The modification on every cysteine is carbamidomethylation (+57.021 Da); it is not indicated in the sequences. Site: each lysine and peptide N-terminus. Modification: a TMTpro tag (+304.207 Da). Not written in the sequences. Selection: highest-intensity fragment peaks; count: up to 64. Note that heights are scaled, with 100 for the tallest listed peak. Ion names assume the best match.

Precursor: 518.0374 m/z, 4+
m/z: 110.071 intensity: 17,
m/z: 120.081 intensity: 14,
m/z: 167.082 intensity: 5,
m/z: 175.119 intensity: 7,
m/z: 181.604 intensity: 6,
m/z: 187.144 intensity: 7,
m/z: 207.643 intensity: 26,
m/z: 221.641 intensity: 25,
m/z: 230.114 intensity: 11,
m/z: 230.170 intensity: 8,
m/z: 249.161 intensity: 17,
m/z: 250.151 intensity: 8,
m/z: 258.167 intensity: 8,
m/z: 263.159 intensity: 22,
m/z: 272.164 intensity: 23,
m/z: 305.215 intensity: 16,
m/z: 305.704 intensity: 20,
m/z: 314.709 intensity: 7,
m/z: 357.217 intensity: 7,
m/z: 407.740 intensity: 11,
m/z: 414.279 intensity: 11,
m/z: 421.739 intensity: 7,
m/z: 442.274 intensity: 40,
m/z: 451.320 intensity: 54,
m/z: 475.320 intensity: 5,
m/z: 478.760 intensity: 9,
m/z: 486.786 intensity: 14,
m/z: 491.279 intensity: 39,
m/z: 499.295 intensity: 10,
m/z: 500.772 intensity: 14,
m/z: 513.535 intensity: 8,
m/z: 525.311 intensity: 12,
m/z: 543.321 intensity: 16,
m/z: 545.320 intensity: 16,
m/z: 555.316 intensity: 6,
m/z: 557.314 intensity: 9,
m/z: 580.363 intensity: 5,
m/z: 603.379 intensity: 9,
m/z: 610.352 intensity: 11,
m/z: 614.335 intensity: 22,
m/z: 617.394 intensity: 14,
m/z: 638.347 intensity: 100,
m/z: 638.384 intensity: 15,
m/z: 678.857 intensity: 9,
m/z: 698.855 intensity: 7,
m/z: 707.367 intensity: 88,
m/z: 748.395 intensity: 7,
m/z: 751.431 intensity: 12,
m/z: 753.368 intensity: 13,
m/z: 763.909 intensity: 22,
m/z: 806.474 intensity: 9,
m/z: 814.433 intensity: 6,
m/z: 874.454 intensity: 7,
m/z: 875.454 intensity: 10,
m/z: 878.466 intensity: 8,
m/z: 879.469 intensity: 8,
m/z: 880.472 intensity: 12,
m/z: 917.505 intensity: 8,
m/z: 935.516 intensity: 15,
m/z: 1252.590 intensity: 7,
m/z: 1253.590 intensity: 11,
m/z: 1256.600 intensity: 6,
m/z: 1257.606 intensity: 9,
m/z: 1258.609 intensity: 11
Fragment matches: 110.071 (imm H), 221.641 (b1++), 263.159 (b2-H2O++), 272.164 (b2++), 305.215 (whole tag), 357.217 (b4++), 414.279 (a1), 421.739 (b5++), 442.274 (b1), 451.320 (y1), 478.760 (b6++), 500.772 (y7++), 513.535 (precursor-H2O++++), 525.311 (b2-H2O), 543.321 (b2), 557.314 (y8++), 614.335 (y9++), 678.857 (y10++), 698.855 (y11-NH3++), 707.367 (y11++), 753.368 (b12++), 763.909 (y12++), 814.433 (y13++)
Assignment: HTLGENIADNGGLK with a sodium ion in place of a proton (+21.982 Da); the site is not settled
ID confidence: highly likely
Next best: nothing close
Organism: Mus musculus
Observed mass: 2068.120 Da

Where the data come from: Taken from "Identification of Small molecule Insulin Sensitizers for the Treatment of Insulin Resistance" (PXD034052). This one is from Mus musculus. Conditions of this sample: multiplex: pooled TMTpro-16plex channels of mixed experimental conditions. Cleaved with trypsin. These are HCD spectra acquired on Orbitrap Eclipse.